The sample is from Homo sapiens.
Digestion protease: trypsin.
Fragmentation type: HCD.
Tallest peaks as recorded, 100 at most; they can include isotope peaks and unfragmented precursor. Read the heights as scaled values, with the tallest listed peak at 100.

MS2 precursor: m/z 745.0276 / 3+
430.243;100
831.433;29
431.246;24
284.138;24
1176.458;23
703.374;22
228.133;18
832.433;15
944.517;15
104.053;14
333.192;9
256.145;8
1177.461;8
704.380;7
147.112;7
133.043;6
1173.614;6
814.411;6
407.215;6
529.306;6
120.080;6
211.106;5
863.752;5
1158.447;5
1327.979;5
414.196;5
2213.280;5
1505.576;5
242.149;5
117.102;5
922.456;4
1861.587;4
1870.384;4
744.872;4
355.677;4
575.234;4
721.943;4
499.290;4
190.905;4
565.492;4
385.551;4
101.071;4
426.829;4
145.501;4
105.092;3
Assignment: VQADLNC[Carbamidomethyl]MEDLLQSSVPWK
Est. probability: 99%
Next best: n/a
Modifications: carbamidomethylation on C7; Elemental formula: C96H153N25O32S2; Precursor error: +2.5 ppm; Matched intensity: 80%; Cleavages seen: 10 of 18; Neutral mass: 2232.061 Da; Residues the ladder does not order: V1-Q2, A3-D4, L5-D10
Explained peaks: y1 = 147.11, y2 = 333.19, y3 = 430.24, y4 = 529.31, y6 = 703.37, y7 = 831.43, y8 = 944.52, b2 = 228.13, b4 = 414.20, b10 = 1176.46, y7-NH3 = 814.41, y7-H2O++ = 407.22, b2-NH3 = 211.11, b10-H2O = 1158.45, internal-LQ = 242.15, internal-PW-CO = 256.15, internal-PW = 284.14, Q immonium = 101.07, M immonium = 104.05, C(cam) immonium = 133.04, y3 isotope = 431.25, y6 isotope = 704.38, y7 isotope = 832.43, b10 isotope = 1177.46